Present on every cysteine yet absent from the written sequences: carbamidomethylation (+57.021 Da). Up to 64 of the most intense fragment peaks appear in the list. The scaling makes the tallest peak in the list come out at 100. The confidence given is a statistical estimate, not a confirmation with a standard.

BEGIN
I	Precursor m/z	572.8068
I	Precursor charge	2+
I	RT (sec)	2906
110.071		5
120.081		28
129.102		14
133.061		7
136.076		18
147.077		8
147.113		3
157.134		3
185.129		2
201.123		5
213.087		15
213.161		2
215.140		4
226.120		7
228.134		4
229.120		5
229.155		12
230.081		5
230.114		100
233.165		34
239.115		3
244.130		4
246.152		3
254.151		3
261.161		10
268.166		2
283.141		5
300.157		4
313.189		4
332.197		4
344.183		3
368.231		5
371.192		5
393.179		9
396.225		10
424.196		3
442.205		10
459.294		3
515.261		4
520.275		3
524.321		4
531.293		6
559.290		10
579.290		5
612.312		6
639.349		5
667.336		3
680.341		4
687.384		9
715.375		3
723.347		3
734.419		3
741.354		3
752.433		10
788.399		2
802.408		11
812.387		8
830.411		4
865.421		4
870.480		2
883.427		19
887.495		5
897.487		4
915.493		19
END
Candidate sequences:
1. LDKPQGLYPN (99%)
Modifications: none; Formula: C52H81N13O16; Share of listed intensity explained: 43%; Backbone bonds with an ion: 6 of 9; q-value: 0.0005; Protein: alpha-1,2-Mannosidase (man1a1, Q5RHM7); Cleavage: one end was not made by the enzyme; Residues whose order the peaks leave open: L1-D2, P4-G6
Assignments: 133.061: y1; 230.114: y2; 393.179: y3; 788.399: y7; 229.120: b2; 639.349: b6; 752.433: b7; 915.493: b8; 213.087: y2-NH3; 734.419: b7-H2O; 897.487: b8-H2O; 201.123: a2; 283.141: internal PQG; 396.225: internal PQGL; 559.290: internal PQGLY; 136.076: immonium Y

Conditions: The specimen is from Danio rerio. Sample details: material: gut; genotype: wild type. Protease for the digest: trypsin. The instrument was Orbitrap Exploris 480, and the fragmentation method was HCD.